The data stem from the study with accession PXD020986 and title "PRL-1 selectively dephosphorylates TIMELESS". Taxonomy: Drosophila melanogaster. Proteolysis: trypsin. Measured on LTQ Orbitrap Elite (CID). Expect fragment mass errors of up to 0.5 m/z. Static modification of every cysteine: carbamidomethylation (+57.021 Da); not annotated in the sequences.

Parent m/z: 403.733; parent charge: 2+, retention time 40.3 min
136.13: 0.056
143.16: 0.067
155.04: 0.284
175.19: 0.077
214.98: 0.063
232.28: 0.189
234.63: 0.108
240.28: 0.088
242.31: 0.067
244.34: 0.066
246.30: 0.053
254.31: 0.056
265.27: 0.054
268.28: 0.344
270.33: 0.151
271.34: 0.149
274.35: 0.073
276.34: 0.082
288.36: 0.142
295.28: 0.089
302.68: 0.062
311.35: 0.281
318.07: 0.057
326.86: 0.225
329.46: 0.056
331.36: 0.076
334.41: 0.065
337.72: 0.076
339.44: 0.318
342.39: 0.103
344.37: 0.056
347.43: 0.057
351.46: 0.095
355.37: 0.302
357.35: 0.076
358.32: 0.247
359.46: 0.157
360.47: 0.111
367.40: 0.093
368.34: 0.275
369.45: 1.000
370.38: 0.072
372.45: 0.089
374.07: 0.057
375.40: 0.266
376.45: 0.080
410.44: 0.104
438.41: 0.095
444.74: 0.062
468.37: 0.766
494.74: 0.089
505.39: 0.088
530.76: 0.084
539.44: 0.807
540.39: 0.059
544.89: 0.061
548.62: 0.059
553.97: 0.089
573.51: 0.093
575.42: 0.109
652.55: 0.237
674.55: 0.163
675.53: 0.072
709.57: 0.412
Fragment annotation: 175.19 is y_1, 232.28 is y_2, 369.45 is y_3, 468.37 is y_4, 539.44 is y_5, 270.33 is y_5++, 652.55 is y_6, 326.86 is y_6++, 709.57 is y_7, 355.37 is y_7++, 268.28 is b_3, 339.44 is b_4, 438.41 is b_5, 575.42 is b_6, 240.28 is a_3, 311.35 is a_4, 410.44 is a_5, 370.38 is y_3 iso1, 540.39 is y_5 iso1
Top hit: PGLAVHGR, 99%
Molecular formula: C35H59N13O9
Share of listed intensity explained: 56%
Measured neutral mass: 805.451 Da
Termini: one end was not made by the enzyme